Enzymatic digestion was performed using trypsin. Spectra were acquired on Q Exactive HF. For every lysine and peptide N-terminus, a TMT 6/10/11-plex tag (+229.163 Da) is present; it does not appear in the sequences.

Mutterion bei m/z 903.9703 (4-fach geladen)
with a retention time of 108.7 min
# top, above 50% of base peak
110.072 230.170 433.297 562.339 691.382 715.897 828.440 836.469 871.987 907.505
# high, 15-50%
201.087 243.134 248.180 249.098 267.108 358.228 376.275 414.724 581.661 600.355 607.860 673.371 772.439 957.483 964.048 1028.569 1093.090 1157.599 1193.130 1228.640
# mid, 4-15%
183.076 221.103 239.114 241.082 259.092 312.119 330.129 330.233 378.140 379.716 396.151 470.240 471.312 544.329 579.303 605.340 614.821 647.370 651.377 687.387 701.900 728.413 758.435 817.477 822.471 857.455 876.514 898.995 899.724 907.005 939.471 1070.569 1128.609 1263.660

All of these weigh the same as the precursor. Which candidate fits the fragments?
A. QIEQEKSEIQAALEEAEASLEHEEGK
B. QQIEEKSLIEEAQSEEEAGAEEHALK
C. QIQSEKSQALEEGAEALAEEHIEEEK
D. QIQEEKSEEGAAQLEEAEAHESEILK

A = QIEQEKSEIQAALEEAEASLEHEEGK. Matches (b and y ions) = 29 for A, 6 for B, 3 for C and 8 for D.

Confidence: confident, 99%
Annotation:
110.072 imm H
183.076 internal EA-H2O
201.087 internal EA
230.170 cleaved tag
239.114 internal EH-CO
241.082 internal EE-H2O
243.134 internal IE
249.098 internal EH-H2O
259.092 internal EE
267.108 internal EH
312.119 internal EEA-H2O
330.129 internal EEA
330.233 a1
358.228 b1
376.275 y1
378.140 internal EHE-H2O
396.151 internal EHE
414.724 y5^2+
433.297 y2
470.240 y6-H2O^2+
471.312 b2
544.329 y3-H2O
562.339 y3
579.303 y8^2+
600.355 b3
607.860 b6^2+
614.821 y9^2+
651.377 b7^2+
673.371 y4-H2O
691.382 y4
715.897 b8^2+
728.413 b4
772.439 b9^2+
828.440 y5
836.469 b10^2+
857.455 b5
871.987 b11^2+
898.995 b12-NH3^2+
899.724 precursor-NH3^4+
907.505 b12^2+
939.471 y6-H2O
957.483 y6
964.048 b13^2+
1028.569 b14^2+
1070.569 y7
1093.090 b15^2+
1128.609 b16^2+
1157.599 y8
1193.130 b17^2+
1228.640 y9
1263.660 b19-NH3^2+